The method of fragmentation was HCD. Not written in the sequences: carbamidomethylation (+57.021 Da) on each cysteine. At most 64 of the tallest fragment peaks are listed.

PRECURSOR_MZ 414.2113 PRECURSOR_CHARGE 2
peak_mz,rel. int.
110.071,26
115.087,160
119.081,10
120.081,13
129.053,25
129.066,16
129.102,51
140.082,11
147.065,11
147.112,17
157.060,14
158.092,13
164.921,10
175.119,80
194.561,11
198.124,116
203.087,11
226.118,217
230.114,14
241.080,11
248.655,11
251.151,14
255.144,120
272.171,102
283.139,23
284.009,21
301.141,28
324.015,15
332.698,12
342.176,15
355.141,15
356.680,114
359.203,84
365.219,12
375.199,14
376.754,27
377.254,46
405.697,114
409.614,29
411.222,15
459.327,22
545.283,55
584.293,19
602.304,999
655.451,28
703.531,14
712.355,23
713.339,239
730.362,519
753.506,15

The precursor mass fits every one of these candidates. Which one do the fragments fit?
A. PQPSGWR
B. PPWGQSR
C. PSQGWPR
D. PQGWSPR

D, that is, PQGWSPR. b and y ions matched to peaks: 4 for A, 2 for B, 3 for C and 8 for D.

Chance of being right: 99%
Peaks accounted for:
| m/z | ion |
|---|---|
| 175.119 | y1 |
| 272.171 | y2 |
| 359.203 | y3 |
| 545.283 | y4 |
| 602.304 | y5 |
| 730.362 | y6 |
| 226.118 | b2 |
| 283.139 | b3 |
| 158.092 | y1-17 |
| 342.176 | y3-17 |
| 584.293 | y5-18 |
| 712.355 | y6-18 |
| 713.339 | y6-17 |
| 356.680 | y6-18^2+ |
| 198.124 | a2 |
| 255.144 | a3 |
| 405.697 | prec-17^2+ |